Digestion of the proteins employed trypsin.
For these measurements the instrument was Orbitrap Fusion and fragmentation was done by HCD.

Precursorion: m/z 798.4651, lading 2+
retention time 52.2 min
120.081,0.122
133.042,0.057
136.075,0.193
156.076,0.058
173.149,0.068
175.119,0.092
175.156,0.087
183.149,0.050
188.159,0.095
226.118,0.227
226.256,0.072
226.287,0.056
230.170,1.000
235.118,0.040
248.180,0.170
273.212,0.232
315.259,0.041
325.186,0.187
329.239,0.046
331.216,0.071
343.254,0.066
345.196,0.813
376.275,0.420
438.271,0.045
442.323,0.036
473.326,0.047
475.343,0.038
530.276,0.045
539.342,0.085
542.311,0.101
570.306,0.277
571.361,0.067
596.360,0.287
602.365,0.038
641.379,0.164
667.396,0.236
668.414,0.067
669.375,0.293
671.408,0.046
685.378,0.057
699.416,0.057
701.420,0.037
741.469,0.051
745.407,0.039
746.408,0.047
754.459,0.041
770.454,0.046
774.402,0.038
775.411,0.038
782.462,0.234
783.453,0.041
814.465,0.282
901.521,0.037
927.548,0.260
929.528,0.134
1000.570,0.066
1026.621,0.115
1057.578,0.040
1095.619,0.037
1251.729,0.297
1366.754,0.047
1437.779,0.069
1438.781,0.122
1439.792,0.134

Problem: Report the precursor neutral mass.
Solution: 1594.916 Da, from (m/z − 1.00728) × 2.

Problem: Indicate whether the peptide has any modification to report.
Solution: Yes, the following: a TMT 6/10/11-plex tag on the N-terminus and a TMT 6/10/11-plex tag on K10.

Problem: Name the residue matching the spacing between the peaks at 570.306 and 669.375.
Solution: The match is valine (V): gap 99.069, residue mass 99.068.

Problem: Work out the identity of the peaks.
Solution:
120.081 imm(F)
136.075 imm(Y)
226.118 internal PQ
230.170 whole tag
325.186 internal PQV
345.196 b1
376.275 y1
438.271 internal PQVL
539.342 y2
542.311 a3
570.306 b3
596.360 y3
641.379 a4
667.396 y4
669.375 b4
782.462 b5
814.465 y5
927.548 y6
929.528 b6
1000.570 b7
1026.621 y7
1057.578 b8
1251.729 y9

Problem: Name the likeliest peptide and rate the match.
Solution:
1. [TMT6plex]-DPQVLFAGYK[TMT6plex] 99%

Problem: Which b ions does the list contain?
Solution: b1, b3, b4, b5, b6, b7 and b8.

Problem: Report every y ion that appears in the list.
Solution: y1, y2, y3, y4, y5, y6, y7 and y9.

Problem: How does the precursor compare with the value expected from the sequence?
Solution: A theoretical m/z of 798.4635 puts the error at +2.0 ppm.